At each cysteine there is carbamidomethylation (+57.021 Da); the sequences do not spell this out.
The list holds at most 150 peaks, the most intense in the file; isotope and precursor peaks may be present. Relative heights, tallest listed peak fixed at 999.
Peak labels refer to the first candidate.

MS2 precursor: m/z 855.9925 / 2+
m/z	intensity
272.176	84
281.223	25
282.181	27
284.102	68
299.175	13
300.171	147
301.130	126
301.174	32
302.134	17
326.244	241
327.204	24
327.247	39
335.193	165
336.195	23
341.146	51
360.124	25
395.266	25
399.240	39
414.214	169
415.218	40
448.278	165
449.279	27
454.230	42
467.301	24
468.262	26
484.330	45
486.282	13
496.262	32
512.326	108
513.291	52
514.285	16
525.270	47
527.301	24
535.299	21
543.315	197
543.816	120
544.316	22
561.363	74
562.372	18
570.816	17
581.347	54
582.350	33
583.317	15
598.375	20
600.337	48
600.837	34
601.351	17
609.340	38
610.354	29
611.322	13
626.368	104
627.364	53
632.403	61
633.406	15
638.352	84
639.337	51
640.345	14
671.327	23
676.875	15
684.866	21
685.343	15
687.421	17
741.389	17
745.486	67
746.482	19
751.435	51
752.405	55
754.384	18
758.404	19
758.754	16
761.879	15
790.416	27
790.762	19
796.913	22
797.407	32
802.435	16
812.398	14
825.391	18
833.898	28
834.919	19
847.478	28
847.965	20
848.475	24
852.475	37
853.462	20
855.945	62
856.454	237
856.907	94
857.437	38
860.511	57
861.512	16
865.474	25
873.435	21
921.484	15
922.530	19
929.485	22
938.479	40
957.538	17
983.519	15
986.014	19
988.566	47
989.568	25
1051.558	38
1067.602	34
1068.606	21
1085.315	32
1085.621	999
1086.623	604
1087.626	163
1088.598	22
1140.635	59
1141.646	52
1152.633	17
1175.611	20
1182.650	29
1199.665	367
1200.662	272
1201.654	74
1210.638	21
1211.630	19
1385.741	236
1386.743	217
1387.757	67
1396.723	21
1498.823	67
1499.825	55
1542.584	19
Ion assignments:
1085.621  y10
1086.623  y10 isotope
1199.665  y11
1200.662  y11 isotope
326.244  b3
1385.741  y12
1386.743  y12 isotope
543.315  y10++
414.214  IWN internal
335.193  y3
448.278  y4
1087.626  y10 2nd isotope
300.171  IW internal
301.130  WN internal
543.816  y10++ isotope
512.326  b4
626.368  b5
272.176  IW-CO internal
638.352  PQDLAI internal
561.363  y5
1498.823  y13
745.486  y7
1387.757  y12 2nd isotope
632.403  y6
860.511  y8
1499.825  y13 isotope
341.146  PQD internal
600.337  y11++
988.566  y9
525.270  PQDLA internal
484.330  a4
454.230  PQDL internal
415.218  IWN internal isotope
327.247  b3 isotope
399.240  VIW internal
609.340  b5-NH3
1067.602  y10-H2O
600.837  y11++ isotope
301.174  IW internal isotope
1182.650  y11-NH3
847.478  p-NH3++
449.279  y4 isotope
989.568  y9 isotope
336.195  y3 isotope
544.316  y10++ 2nd isotope
684.866  y12-NH3++
1068.606  y10-H2O isotope
598.375  a5
302.134  WN internal isotope
861.512  y8 isotope
633.406  y6 isotope
486.282  y9-NH3++
Best hit: LVIWNPQDLAIITSK - very high, 99%
Precursor mass error: -0.7 ppm | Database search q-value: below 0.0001 | Neutral mass: 1709.970 Da | Stretches of unproven order: L1-V2, T13-K15

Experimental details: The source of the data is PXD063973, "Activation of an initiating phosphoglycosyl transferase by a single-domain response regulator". The analysed material came from Myxococcus xanthus DK 1622. Sample details: strain: DK1622 background; material: cells. Digest: trypsin. Instrument: Orbitrap Exploris 480 (fragmentation by HCD).